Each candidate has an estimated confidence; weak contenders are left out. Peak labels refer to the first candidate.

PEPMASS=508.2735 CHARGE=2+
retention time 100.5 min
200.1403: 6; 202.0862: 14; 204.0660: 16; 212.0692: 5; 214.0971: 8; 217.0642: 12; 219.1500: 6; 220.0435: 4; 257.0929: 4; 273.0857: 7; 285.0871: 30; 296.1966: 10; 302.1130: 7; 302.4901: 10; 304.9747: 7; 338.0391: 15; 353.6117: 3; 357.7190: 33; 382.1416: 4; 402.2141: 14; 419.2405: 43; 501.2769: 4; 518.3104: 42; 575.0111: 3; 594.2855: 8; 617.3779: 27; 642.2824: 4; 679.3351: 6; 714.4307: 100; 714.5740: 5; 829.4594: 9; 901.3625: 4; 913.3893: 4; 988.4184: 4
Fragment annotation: 419.2405 (y3 +PFR), 518.3104 (y4 +V), 617.3779 (y5 +V), 714.4307 (y6 +P), 357.7190 (y6++), 829.4594 (y7 +D), 302.1130 (b2 +WD), 402.2141 (y3-NH3), 296.1966 (int(PVV))
Likeliest peptide: WDPVVPFR, very high
Chemical formula: C50H70N12O11
Precursor error: +3.7 ppm
Bonds covered: 5 of 7
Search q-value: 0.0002

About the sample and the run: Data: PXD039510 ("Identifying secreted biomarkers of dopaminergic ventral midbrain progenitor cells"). Species sampled: Homo sapiens. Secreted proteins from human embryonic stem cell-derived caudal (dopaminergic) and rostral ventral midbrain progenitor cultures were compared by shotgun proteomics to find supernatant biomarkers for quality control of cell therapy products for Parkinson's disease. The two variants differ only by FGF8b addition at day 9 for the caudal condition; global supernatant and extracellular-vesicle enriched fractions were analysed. The protease here was trypsin. The fragments were produced by HCD.